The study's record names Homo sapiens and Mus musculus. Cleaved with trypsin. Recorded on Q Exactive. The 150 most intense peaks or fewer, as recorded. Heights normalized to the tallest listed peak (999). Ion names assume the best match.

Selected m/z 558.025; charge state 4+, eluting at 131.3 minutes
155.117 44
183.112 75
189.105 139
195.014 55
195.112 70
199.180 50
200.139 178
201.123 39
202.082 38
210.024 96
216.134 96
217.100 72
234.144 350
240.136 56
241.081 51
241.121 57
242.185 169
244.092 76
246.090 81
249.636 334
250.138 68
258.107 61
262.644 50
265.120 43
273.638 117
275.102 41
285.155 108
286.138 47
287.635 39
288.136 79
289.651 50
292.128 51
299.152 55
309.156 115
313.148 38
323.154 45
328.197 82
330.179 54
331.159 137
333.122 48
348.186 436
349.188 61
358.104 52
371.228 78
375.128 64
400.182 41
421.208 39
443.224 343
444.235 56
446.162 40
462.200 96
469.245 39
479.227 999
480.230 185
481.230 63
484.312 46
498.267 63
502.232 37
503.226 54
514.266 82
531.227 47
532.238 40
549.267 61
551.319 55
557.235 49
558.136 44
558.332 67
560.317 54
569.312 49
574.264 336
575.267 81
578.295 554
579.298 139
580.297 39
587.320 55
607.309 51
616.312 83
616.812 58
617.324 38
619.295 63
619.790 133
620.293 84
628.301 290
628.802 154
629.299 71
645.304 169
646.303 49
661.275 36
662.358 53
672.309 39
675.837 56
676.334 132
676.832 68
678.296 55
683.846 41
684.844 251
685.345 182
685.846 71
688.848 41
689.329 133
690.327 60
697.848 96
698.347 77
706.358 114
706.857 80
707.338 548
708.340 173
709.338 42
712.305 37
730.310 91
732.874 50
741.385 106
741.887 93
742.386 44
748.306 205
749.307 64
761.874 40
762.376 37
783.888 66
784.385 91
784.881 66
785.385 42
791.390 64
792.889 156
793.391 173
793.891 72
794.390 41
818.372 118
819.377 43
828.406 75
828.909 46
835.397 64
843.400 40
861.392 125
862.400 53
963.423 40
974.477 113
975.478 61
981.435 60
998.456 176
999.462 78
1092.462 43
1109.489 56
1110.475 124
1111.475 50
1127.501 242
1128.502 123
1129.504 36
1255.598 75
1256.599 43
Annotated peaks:
| m/z | ion |
|---|---|
| 183.112 | b(2)-NH3 |
| 189.105 | internal-CL-CO |
| 200.139 | b(2) |
| 202.082 | internal-NS |
| 216.134 | y(2)-H2O |
| 217.100 | internal-CL |
| 234.144 | y(2) |
| 242.185 | internal-LK |
| 244.092 | internal-QD |
| 246.090 | internal-MN |
| 258.107 | internal-QE |
| 287.635 | b(5)++ |
| 288.136 | internal-ACL |
| 289.651 | y(5)++ |
| 292.128 | internal-YQ |
| 323.154 | b(6)++ |
| 328.197 | b(3) |
| 330.179 | y(3)-H2O |
| 331.159 | y(3)-NH3 |
| 333.122 | internal-MNS |
| 348.186 | y(3) |
| 349.188 | y(3) iso1 |
| 371.228 | internal-LKE |
| 421.208 | internal-KEY |
| 443.224 | b(4) |
| 462.200 | y(4)-NH3 |
| 479.227 | y(4) |
| 480.230 | y(4) iso1 |
| 481.230 | y(4) iso2 |
| 484.312 | internal-LLKE |
| 503.226 | internal-KQDM |
| 549.267 | internal-KEYQ |
| 574.264 | b(5) |
| 575.267 | b(5) iso1 |
| 578.295 | y(5) |
| 579.298 | y(5) iso1 |
| 580.297 | y(5) iso2 |
| 607.309 | b(11)-H2O++ |
| 616.312 | b(11)++ |
| 616.812 | b(11)++ iso1 |
| 619.295 | y(10)-H2O++ |
| 619.790 | y(10)-NH3++ |
| 620.293 | y(10)-NH3++ iso1 |
| 628.301 | y(10)++ |
| 628.802 | y(10)++ iso1 |
| 629.299 | y(10)++ iso2 |
| 645.304 | b(6) |
| 646.303 | b(6) iso1 |
| 675.837 | y(11)-H2O++ |
| 676.334 | y(11)-NH3++ |
| 676.832 | y(11)-NH3++ iso1 |
| 684.844 | y(11)++ |
| 685.345 | y(11)++ iso1 |
| 685.846 | y(11)++ iso2 |
| 689.329 | y(6)-H2O |
| 690.327 | y(6)-H2O iso1 |
| 697.848 | b(12)++ |
| 698.347 | b(12)++ iso1 |
| 707.338 | y(6) |
| 708.340 | y(6) iso1 |
| 709.338 | y(6) iso2 |
| 732.874 | y(12)-NH3++ |
| 741.385 | y(12)++ |
| 741.887 | y(12)++ iso1 |
| 742.386 | y(12)++ iso2 |
| 748.306 | b(7) |
| 749.307 | b(7) iso1 |
| 761.874 | b(13)++ |
| 762.376 | b(13)++ iso1 |
| 783.888 | y(13)-H2O++ |
| 784.385 | y(13)-H2O++ iso1 |
| 784.881 | y(13)-H2O++ iso2 |
| 785.385 | y(13)-H2O++ iso3 |
| 792.889 | y(13)++ |
| 793.391 | y(13)++ iso1 |
| 793.891 | y(13)++ iso2 |
| 794.390 | y(13)++ iso3 |
| 818.372 | y(7)-NH3 |
| 819.377 | y(7)-NH3 iso1 |
| 828.406 | y(14)++ |
| 828.909 | y(14)++ iso1 |
| 835.397 | y(7) |
| 861.392 | b(8) |
| 862.400 | b(8) iso1 |
| 974.477 | b(9) |
| 975.478 | b(9) iso1 |
| 981.435 | y(8)-NH3 |
| 998.456 | y(8) |
| 999.462 | y(8) iso1 |
| 1109.489 | y(9)-H2O |
| 1110.475 | y(9)-NH3 |
| 1111.475 | y(9)-NH3 iso1 |
| 1127.501 | y(9) |
| 1128.502 | y(9) iso1 |
| 1129.504 | y(9) iso2 |
| 1255.598 | y(10) |
| 1256.599 | y(10) iso1 |
First choice: AKQDMACLLKEYQEVMNSK
Estimated probability: 0.99
Not ruled out: none close
PTMs: none; Formula: C94H157N25O31S3; Calculated mass: 2228.0639 Da